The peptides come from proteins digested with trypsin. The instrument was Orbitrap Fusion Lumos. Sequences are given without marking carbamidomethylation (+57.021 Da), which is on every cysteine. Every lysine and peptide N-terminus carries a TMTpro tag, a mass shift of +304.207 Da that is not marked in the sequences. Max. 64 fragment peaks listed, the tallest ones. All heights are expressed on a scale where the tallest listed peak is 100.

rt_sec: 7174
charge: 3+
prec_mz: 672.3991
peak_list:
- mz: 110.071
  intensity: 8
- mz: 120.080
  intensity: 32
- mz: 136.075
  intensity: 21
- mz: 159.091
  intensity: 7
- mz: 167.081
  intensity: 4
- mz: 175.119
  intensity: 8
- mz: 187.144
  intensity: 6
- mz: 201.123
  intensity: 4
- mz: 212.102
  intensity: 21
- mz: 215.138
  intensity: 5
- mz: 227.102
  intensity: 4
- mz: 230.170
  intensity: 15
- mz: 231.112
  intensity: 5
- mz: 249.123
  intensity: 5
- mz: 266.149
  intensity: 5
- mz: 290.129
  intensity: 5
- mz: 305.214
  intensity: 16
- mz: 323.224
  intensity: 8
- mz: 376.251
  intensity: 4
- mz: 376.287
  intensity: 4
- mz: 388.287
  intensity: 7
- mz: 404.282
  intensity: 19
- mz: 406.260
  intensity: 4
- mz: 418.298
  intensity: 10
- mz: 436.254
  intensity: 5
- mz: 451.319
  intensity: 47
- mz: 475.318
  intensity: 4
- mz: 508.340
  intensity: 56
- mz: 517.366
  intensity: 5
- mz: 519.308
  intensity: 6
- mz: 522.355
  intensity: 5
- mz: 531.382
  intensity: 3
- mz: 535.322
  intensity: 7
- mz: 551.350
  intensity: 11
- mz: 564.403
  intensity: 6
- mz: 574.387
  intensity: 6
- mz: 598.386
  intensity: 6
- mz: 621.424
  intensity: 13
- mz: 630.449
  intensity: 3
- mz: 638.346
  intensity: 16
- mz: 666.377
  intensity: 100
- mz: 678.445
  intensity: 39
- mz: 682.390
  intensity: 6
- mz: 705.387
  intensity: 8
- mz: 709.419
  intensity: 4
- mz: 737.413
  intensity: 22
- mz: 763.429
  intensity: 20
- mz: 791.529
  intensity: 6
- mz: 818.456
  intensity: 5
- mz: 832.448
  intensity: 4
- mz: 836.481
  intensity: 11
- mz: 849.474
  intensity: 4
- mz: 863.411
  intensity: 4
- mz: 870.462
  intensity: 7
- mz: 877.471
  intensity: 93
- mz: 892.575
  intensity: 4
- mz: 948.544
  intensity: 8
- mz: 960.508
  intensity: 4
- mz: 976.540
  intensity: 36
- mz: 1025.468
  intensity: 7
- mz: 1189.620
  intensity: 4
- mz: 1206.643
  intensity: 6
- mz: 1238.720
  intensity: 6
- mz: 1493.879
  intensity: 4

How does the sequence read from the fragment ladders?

The precursor has m/z 672.3991 and charge 3+, which gives a neutral mass of 2014.175 Da.

y fragments, read from the C-terminus, starting with one water and one proton (19.018):
y1 451.319: +432.301 = K(+304.21)
y2 508.340: +57.021 = G
y3 621.424: +113.084 = L/I
y4 678.445: +57.021 = G
y5 791.529: +113.084 = L/I
y6 892.575: +101.046 = T
End of the y ladder to MH+: 1122.61 = a stretch that the mass alone does not identify

For the b series, read from the N-terminus and start from a proton (1.007):
b1 404.282: +403.275 = V with the terminal +304.21
b2 551.350: +147.068 = F
b3 666.377: +115.027 = D
b4 763.429: +97.052 = P
b5 877.471: +114.042 = N
b6 976.540: +99.069 = V

Given the precursor mass, the b ion at 976.540 and the y ion at 892.575 break bonds that are 147.08 apart: F

Matched to VFDPNVFTIGLGK, 2014.175 Da calc. The steps do not tell L from I, so the letters chosen there are not shown by the ladders.

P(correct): 0.99
Fragment annotation:
b3: 666.38
b5: 877.47
y2: 508.34
y1: 451.32
y4: 678.45
b6: 976.54
immonium F: 120.08
int PN: 212.10
b4: 763.43
b1: 404.28
tag ion: 305.21
y3: 621.42
b2: 551.35
a6: 948.54
b8-H2O: 1206.64
y5: 791.53
int TI-CO: 187.14
int FT: 249.12
int FT-H2O: 231.11
int TI: 215.14
a1: 376.29
y6: 892.58
a5: 849.47